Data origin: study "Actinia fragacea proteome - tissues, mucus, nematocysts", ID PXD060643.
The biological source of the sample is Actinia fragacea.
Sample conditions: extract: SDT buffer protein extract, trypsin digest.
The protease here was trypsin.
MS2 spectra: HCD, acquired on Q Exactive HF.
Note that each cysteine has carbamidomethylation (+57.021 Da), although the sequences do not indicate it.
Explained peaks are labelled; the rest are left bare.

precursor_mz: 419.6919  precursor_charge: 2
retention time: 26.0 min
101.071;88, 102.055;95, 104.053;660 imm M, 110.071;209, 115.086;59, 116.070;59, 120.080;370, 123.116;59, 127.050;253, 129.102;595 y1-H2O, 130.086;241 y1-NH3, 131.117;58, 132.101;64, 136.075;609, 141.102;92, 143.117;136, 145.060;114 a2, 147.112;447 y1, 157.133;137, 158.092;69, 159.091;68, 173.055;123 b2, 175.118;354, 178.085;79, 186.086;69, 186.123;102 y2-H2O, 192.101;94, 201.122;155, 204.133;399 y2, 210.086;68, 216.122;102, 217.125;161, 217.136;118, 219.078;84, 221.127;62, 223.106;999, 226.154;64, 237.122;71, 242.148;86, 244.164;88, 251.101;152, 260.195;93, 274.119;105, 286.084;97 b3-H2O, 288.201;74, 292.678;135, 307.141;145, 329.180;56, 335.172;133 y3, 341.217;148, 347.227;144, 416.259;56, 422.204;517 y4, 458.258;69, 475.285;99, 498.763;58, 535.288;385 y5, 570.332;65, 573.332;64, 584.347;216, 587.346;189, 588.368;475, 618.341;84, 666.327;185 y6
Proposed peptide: GDMLSMGK
Reliability: 99%
Modifications: none
Calculated monoisotopic mass: 837.3725 Da
Bond coverage: 6 of 7
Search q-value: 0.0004
Cleavage: one end was not made by the enzyme
Residues whose order the peaks leave open: G1-D2